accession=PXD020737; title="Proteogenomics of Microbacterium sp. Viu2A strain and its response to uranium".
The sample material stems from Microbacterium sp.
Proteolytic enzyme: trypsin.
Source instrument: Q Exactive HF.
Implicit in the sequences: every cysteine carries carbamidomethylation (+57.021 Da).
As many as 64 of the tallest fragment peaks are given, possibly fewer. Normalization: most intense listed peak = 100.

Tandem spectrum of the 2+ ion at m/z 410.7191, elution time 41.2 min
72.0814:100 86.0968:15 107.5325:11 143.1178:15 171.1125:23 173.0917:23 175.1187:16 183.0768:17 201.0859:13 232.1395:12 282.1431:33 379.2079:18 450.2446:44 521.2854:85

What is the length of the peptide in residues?
A total of 8 residues.

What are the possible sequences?
1) EAVAAFGR - 99%

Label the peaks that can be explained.
72.0814  V immonium
143.1178  int. AV-CO
171.1125  int. AV
173.0917  a2
175.1187  y1
183.0768  b2-H2O
201.0859  b2
232.1395  y2
282.1431  b3-H2O
379.2079  y3
450.2446  y4
521.2854  y5

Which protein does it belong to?
biotin carboxylase (DC432_00350, A0A2T7WZ94, Microbacterium testaceum), residues 189 to 196 (not unique: other genes encoding it, 8).

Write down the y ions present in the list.
y1, y2, y3, y4 and y5.

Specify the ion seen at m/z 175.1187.
m/z 175.1187: y1, the last residue (R), charge 1+.

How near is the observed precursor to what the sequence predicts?
The m/z should be 410.7192 in theory, so the error is -0.3 ppm.